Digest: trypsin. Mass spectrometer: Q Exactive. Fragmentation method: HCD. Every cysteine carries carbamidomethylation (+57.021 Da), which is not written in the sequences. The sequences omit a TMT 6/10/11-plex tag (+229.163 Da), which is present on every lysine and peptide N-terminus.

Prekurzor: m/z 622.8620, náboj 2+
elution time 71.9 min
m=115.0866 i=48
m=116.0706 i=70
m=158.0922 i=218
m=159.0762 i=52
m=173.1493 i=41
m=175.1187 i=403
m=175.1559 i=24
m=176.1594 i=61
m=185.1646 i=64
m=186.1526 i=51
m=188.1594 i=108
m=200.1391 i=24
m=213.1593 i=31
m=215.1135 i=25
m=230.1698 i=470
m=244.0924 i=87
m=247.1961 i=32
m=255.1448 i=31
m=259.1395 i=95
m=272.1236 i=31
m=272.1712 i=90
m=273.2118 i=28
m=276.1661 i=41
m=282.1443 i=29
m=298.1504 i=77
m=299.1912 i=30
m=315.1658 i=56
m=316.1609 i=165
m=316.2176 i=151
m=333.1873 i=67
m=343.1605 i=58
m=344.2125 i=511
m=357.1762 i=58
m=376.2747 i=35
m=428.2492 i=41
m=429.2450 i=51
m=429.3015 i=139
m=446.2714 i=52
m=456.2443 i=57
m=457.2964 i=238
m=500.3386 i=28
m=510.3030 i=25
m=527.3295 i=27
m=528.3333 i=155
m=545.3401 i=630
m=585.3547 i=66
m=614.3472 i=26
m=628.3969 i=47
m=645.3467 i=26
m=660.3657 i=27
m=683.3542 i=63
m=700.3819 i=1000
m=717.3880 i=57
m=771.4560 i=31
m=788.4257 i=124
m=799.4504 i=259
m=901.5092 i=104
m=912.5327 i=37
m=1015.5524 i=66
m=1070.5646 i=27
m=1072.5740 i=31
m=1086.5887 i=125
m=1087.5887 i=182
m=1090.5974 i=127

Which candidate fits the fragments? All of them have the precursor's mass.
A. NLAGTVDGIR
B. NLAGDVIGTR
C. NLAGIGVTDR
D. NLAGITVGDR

B
Looking at matched b and y ions, we get 9 for A, 16 for B, 9 for C and 9 for D.

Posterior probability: 99%
Peak assignments: 158.0922 -> y1-NH3 | 159.0762 -> int(GT) | 175.1187 -> y1 | 185.1646 -> int(VI-CO) | 213.1593 -> int(VI) | 230.1698 -> cleaved tag | 244.0924 -> int(AGD) | 259.1395 -> y2-NH3 | 272.1236 -> int(GDV) | 276.1661 -> y2 | 316.1609 -> y3-NH3 | 316.2176 -> a1 | 333.1873 -> y3 | 343.1605 -> int(AGDV) | 344.2125 -> b1 | 357.1762 -> int(LAGD) | 429.2450 -> y4-NH3 | 429.3015 -> a2 | 446.2714 -> y4 | 457.2964 -> b2 | 500.3386 -> a3 | 527.3295 -> y5-H2O | 528.3333 -> b3 | 545.3401 -> y5 | 585.3547 -> b4 | 614.3472 -> parent-NH3++ | 660.3657 -> y6 | 683.3542 -> b5-NH3 | 700.3819 -> b5 | 717.3880 -> y7 | 771.4560 -> a6 | 788.4257 -> y8 | 799.4504 -> b6 | 901.5092 -> y9 | 912.5327 -> b7